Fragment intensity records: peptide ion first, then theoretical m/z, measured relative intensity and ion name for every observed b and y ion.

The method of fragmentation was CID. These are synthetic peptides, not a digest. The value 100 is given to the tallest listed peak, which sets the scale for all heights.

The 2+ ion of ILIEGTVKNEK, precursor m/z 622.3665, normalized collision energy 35
227.1754 (26) [b2]
276.1554 (2) [y2]
340.2595 (8) [b3]
359.7083 (2) [y6²⁺]
388.2191 (5) [y7²⁺]
390.1983 (16) [y3]
452.7404 (11) [y8²⁺]
469.3021 (8) [b4]
484.7924 (2) [b9²⁺]
509.2824 (100) [y9²⁺]
518.2933 (14) [y4]
526.3235 (4) [b5]
549.3137 (7) [b10²⁺]
565.8244 (40) [y10²⁺]
617.3617 (2) [y5]
627.3712 (1) [b6]
718.4094 (12) [y6]
726.4396 (4) [b7]
775.4308 (62) [y7]
854.5346 (3) [b8]
904.4734 (44) [y8]
968.5775 (4) [b9]
1017.5575 (50) [y9]
1097.6201 (16) [b10]
1130.6416 (1) [y10]

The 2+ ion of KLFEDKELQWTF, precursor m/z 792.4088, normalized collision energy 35
242.1863 (10) [b2]
267.1339 (11) [y2]
381.2133 (2) [b6²⁺]
389.2547 (10) [b3]
445.7346 (3) [b7²⁺]
453.2133 (18) [y3]
476.2504 (1) [y7²⁺]
502.2766 (6) [b8²⁺]
518.2973 (19) [b4]
533.7639 (1) [y8²⁺]
566.3058 (9) [b9²⁺]
581.2719 (10) [y4]
598.2852 (3) [y9²⁺]
633.3243 (44) [b5]
659.3455 (56) [b10²⁺]
694.3559 (4) [y5]
709.8694 (95) [b11²⁺]
728.3614 (2) [y11²⁺]
761.4192 (27) [b6]
823.3985 (1) [y6]
890.4618 (19) [b7]
951.4935 (27) [y7]
1003.5459 (52) [b8]
1066.5204 (22) [y8]
1131.6045 (100) [b9]
1195.5630 (13) [y9]
1317.6837 (21) [b10]
1342.6313 (37) [y10]
1418.7314 (1) [b11]
1455.7155 (20) [y11]

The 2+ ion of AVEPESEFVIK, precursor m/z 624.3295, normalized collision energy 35
260.1969 (4) [y2]
300.1554 (16) [b3]
318.1918 (1) [y5²⁺]
359.2653 (2) [y3]
361.7078 (1) [y6²⁺]
397.2082 (1) [b4]
426.2291 (1) [y7²⁺]
474.7555 (28) [y8²⁺]
506.3337 (7) [y4]
526.2507 (1) [b5]
539.2768 (30) [y9²⁺]
588.8110 (1) [y10²⁺]
613.2828 (1) [b6]
635.3763 (2) [y5]
722.4083 (5) [y6]
742.3254 (1) [b7]
851.4509 (2) [y7]
889.3938 (1) [b8]
948.5037 (100) [y8]
988.4622 (3) [b9]
1077.5463 (14) [y9]
1101.5463 (4) [b10]

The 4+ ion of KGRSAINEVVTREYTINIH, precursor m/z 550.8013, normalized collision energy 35
156.0768 (4) [y1]
186.1237 (1) [b2]
192.1055 (1) [y3²⁺]
205.1309 (1) [b6³⁺]
215.1321 (1) [b4²⁺]
243.1452 (1) [b7³⁺]
248.6475 (1) [y4²⁺]
250.6506 (1) [b5²⁺]
269.1608 (3) [y2]
286.1594 (1) [b8³⁺]
299.1714 (2) [y5²⁺]
307.1927 (5) [b6²⁺]
319.1822 (1) [b9³⁺]
342.2248 (4) [b3]
349.1857 (1) [y8³⁺]
352.2050 (1) [b10³⁺]
364.2141 (5) [b7²⁺]
380.7030 (1) [y6²⁺]
383.2037 (5) [y3]
415.8911 (2) [y10³⁺]
428.7354 (13) [b8²⁺]
429.2568 (6) [b4]
437.9212 (3) [b12³⁺]
445.2243 (1) [y7²⁺]
478.2696 (22) [b9²⁺]
496.2878 (4) [y4]
500.2939 (3) [b5]
523.2749 (7) [y8²⁺]
527.8038 (7) [b10²⁺]
529.9424 (6) [y13³⁺]
535.2899 (3) [b14³⁺]
567.6370 (1) [y14³⁺]
568.9724 (5) [b15³⁺]
573.7988 (24) [y9²⁺]
578.3276 (1) [b11²⁺]
591.3161 (1) [y15³⁺]
597.3355 (10) [y5]
606.6671 (2) [b16³⁺]
613.3780 (8) [b6]
620.3268 (1) [y16³⁺]
623.3329 (100) [y10²⁺]
644.6815 (28) [b17³⁺]
656.3782 (1) [b12²⁺]
672.3605 (1) [y17³⁺]
672.8671 (54) [y11²⁺]
682.3761 (9) [b18³⁺]
691.3676 (38) [y18³⁺]
720.8995 (1) [b13²⁺]
727.4210 (3) [b7]
737.3884 (28) [y12²⁺]
760.3988 (3) [y6]
794.4099 (22) [y13²⁺]
802.4312 (5) [b14²⁺]
850.9520 (1) [y14²⁺]
852.9550 (5) [b15²⁺]
856.4636 (3) [b8]
886.4705 (1) [y15²⁺]
889.4414 (1) [y7]
909.4971 (12) [b16²⁺]
955.5320 (1) [b9]
966.5185 (43) [b17²⁺]
1045.5425 (1) [y8]
1054.6003 (1) [b10]
1146.5902 (1) [y9]
1245.6586 (1) [y10]
1311.7491 (1) [b12]
1704.9027 (1) [b15]